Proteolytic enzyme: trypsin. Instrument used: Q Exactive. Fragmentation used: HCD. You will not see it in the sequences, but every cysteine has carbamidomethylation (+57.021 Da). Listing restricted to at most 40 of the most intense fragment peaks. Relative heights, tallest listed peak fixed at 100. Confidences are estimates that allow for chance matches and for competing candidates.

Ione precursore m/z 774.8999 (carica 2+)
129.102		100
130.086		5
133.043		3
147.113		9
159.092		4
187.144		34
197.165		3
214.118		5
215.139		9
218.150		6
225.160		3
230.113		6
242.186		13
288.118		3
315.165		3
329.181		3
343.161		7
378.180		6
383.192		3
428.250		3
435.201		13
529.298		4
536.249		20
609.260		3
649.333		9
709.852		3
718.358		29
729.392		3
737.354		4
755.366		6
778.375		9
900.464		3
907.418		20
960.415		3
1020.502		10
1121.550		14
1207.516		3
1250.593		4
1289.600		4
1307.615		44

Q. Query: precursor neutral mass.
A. (m/z − 1.00728) × 2 = 1547.785 Da.

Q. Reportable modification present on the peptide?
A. None to report.

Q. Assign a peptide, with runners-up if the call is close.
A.
1) IKGETIEEITGCAK	0.99

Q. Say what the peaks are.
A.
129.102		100 y1-H2O
130.086		5 y1-NH3
133.043		3 imm(C(cam))
147.113		9 y1
159.092		4 ?
187.144		34 internal-TI-CO
197.165		3 ?
214.118		5 ?
215.139		9 internal-TI
218.150		6 y2
225.160		3 b2-NH3
230.113		6 ?
242.186		13 b2
288.118		3 internal-GET
315.165		3 internal-KGE
329.181		3 ?
343.161		7 ?
378.180		6 y3
383.192		3 ?
428.250		3 b4
435.201		13 y4
529.298		4 b5
536.249		20 y5
609.260		3 ?
649.333		9 y6
709.852		3 ?
718.358		29 y13++
729.392		3 ?
737.354		4 ?
755.366		6 ?
778.375		9 y7
900.464		3 b8
907.418		20 y8
960.415		3 ?
1020.502		10 y9
1121.550		14 y10
1207.516		3 ?
1250.593		4 y11
1289.600		4 y12-H2O
1307.615		44 y12

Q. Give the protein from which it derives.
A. Anthranilate phosphoribosyltransferase (trpD, A3DDS8, Acetivibrio thermocellus), residues 46 to 59.

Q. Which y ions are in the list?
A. y1, y2, y3, y4, y5, y6, y7, y8, y9, y10, y11, y12 and y13.

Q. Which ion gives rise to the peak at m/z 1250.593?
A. The peak at m/z 1250.593 comes from y11, that is, the last 11 residues (ETIEEITGCAK), charge 1+.